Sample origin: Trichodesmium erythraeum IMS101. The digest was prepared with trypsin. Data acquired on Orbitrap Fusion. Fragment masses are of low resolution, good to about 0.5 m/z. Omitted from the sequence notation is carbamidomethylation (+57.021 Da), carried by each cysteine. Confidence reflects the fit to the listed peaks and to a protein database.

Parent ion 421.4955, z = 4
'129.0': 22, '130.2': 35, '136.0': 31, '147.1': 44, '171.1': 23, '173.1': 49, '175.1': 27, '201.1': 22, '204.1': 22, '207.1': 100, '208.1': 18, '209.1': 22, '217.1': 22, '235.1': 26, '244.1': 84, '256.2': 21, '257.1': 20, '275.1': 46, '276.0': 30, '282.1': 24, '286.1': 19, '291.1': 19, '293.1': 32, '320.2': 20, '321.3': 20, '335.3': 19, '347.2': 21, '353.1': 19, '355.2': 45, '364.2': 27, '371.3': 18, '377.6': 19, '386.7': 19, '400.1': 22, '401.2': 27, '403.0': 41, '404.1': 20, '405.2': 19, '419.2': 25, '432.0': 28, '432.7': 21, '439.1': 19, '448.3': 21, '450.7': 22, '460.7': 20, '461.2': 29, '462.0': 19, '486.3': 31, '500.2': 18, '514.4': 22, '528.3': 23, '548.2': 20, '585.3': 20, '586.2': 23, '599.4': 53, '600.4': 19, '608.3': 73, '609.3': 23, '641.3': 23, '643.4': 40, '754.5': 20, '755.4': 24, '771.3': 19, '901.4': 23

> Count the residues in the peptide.
Residue count: 14.

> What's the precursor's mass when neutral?
1681.953 Da, which is the difference m/z − 1.00728 multiplied by 4.

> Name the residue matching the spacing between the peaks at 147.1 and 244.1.
It works out to 97.0, which fits proline (P) (residue mass 97.1).

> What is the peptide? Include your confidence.
#1 KRNEILQMALLEPK: very strong, 99%

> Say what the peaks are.
- y1, 147.1
- y2, 244.1
- y4, 486.3
- y5, 599.4
- y7^2+, 401.2
- b4, 528.3
- b5, 641.3
- b5^2+, 321.3
- b6, 754.5
- a3, 371.3
- y5 iso1, 600.4

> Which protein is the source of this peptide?
FeS assembly ATPase SufC (Tery_4356, Q10WM6), residues 171 to 184.

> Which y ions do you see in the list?
y1, y2, y4, y5 and y7.

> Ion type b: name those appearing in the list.
b4, b5 and b6.

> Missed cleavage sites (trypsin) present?
2, after K1 and R2.